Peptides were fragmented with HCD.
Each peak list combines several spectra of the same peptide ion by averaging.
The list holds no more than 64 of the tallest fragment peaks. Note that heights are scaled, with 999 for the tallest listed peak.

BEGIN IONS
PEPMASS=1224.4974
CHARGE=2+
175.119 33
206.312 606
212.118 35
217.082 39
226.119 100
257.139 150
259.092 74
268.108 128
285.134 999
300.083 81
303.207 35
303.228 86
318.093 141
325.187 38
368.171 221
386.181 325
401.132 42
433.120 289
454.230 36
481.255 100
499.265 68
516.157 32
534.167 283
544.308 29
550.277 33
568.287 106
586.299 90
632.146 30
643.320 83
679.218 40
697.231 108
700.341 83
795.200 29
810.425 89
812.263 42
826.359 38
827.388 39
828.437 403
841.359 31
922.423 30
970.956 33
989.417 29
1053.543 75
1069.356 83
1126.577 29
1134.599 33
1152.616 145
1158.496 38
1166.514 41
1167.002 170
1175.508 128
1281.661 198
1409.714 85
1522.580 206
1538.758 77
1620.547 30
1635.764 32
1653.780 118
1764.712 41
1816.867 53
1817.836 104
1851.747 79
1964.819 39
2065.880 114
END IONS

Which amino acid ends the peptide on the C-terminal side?
Aspartate, D.

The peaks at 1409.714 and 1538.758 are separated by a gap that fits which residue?
The residue matching the gap of 129.044 is glutamate (E), residue mass 129.043.

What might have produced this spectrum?
1. FHTLSGGKPQVEGAEDYTDS(+79.97)DD: strong
2. FHTLSGGKPQVEGAEDYT(+79.97)DSDD: very weak

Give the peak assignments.
632.146	y5
795.200	y6
1620.547	y14
285.134	b2
386.181	b3
499.265	b4
586.299	b5
643.320	b6
700.341	b7
828.437	b8
1053.543	b10
1152.616	b11
1281.661	b12
1409.714	b14
1538.758	b15
1653.780	b16
827.388	b16²⁺
318.093	y3-H3PO4
433.120	y4-H3PO4
534.167	y5-H3PO4
697.231	y6-H3PO4
812.263	y7-H3PO4
1069.356	y10-H3PO4
1522.580	y14-H3PO4
1764.712	y17-H3PO4
1851.747	y18-H3PO4
1964.819	y19-H3PO4
2065.880	y20-H3PO4
368.171	b3-H2O
481.255	b4-H2O
568.287	b5-H2O
810.425	b8-H2O
1134.599	b11-H2O
1635.764	b16-H2O
257.139	a2
1175.508	parent-H3PO4²⁺
217.082	TD internal
226.119	PQ internal
325.187	PQV internal
454.230	PQVE internal